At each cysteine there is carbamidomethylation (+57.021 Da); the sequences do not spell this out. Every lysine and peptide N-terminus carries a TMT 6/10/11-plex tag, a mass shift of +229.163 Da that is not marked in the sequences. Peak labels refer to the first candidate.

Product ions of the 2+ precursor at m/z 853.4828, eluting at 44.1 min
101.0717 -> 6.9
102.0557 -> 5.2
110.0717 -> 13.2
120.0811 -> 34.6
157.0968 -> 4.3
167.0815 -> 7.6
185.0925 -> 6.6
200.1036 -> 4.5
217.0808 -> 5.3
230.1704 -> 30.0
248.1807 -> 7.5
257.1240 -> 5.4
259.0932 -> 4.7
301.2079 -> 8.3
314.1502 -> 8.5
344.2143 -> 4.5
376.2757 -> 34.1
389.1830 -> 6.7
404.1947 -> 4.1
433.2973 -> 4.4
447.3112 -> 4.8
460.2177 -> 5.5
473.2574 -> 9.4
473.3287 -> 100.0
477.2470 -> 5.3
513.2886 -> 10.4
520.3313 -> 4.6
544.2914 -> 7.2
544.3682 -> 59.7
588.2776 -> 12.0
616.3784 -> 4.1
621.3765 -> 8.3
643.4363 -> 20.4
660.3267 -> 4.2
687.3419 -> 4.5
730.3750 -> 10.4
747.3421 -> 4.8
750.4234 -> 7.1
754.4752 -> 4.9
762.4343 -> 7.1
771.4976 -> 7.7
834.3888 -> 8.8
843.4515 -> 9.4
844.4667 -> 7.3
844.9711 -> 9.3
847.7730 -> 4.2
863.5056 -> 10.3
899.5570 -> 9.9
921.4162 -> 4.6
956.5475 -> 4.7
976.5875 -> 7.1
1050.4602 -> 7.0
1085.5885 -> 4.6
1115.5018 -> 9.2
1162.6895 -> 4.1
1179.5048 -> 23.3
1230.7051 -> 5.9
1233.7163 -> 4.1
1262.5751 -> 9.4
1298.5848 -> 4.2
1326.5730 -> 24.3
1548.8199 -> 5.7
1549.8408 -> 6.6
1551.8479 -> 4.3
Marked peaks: y1 +K (376.2757), y2 +G (433.2973), y3 +S (520.3313), y4 +T (621.3765), y5 +E (750.4234), y6 +L (863.5056), y7 +I (976.5875), y8 +W (1162.6895), y9 +A (1233.7163), b1 +N (344.2143), b2 +E (473.2574), b3 +A (544.2914), b4 +W (730.3750), b5 +I (843.4515), b6 +L (956.5475), b7 +E (1085.5885), precursor-H2O^2 (844.4667), precursor-NH3^2 (844.9711), imm E (102.0557), cleaved tag (230.1704)
Best candidate: NEAWILETSGK
Chance of being right: 99%
Modifications: only the fixed ones | Chemical formula: C71[13C]8H126N16[15N]2O23 | Precursor mass error: +3.4 ppm | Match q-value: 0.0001 | Protein match: Secernin 3 (Scrn3, A0A0G2K189) | Location: 161-171 | Taxon: Rattus norvegicus | Residues the ladder does not order: none
Apparently also in the isolation window: APDM(ox)SSSEEFPSFGAQVAPK (3+), giving y2 (473.3287), b3 (513.2886), y3 (544.3682), y4 (643.4363), b4 (660.3267), y5 (771.4976), b6 (834.3888), y7 (899.5570), b7 (921.4162), b8 (1050.4602), b9 (1179.5048), y10 (1230.7051), b10 (1326.5730)

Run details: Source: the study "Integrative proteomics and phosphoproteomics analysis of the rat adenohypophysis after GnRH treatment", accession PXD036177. This sample is of Rattus norvegicus origin. Experimental condition: material: adenohypophysis; multiplexed conditions: negative control and GnRH (gonadorelin) treated. Digested with trypsin. Instrument: Q Exactive HF; fragmentation: HCD.